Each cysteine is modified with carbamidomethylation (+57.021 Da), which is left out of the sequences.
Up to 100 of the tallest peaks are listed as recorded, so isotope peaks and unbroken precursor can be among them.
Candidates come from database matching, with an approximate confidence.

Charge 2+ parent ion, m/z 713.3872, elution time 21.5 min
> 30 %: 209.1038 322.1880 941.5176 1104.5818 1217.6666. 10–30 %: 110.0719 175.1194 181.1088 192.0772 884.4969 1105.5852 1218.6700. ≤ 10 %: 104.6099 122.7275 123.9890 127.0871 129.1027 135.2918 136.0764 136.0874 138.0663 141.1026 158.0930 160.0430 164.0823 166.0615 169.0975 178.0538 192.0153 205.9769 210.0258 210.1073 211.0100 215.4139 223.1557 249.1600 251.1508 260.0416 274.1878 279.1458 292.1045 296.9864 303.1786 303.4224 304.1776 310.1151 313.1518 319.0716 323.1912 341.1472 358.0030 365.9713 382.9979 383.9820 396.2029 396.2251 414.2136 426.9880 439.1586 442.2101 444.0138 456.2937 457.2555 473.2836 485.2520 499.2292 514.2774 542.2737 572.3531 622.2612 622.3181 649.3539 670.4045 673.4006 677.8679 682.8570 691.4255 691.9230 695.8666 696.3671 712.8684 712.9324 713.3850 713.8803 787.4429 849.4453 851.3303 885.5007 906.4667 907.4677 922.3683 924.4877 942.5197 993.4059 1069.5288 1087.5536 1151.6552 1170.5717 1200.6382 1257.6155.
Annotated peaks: 175.1194 -> y1+, 303.1786 -> y2+, 473.2836 -> y4+, 572.3531 -> y5+, 673.4006 -> y6+, 787.4429 -> y7+, 884.4969 -> y8+, 941.5176 -> y9+, 1104.5818 -> y10+, 1217.6666 -> y11+, 677.8679 -> y12++, 209.1038 -> b2+, 322.1880 -> b3+, 485.2520 -> b4+, 542.2737 -> b5+, 158.0930 -> y1-NH3+, 924.4877 -> y9-NH3+, 1087.5536 -> y10-NH3+, 1200.6382 -> y11-NH3+, 304.1776 -> b3-H2O+, 181.1088 -> a2+, 457.2555 -> a4+, 514.2774 -> a5+, 713.3850 -> p++, 223.1557 -> internal-HL-CO, 251.1508 -> internal-HL, 313.1518 -> internal-PNT, 414.2136 -> internal-HLY, 110.0719 -> immonium H, 136.0764 -> immonium Y, 210.1073 -> b2+ 13C, 323.1912 -> b3+ 13C, 713.8803 -> p++ 13C, 885.5007 -> y8+ 13C, 942.5197 -> y9+ 13C, 1105.5852 -> y10+ 13C, 1218.6700 -> y11+ 13C
Peptide: AHLYGPNTVGLQR
Posterior probability: 99%
PTMs: none | Elemental formula: C63H100N20O18 | Share of listed intensity explained: 75% | Backbone bonds with an ion: 11 of 12 | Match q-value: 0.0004 | Measured neutral mass: 1424.760 Da | Order taken from the database: G10-L11

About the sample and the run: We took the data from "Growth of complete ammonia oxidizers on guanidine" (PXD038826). The sample was sourced from Candidatus Nitrospira inopinata. For digestion, trypsin was used. MS/MS on Q Exactive HF, fragmentation by HCD.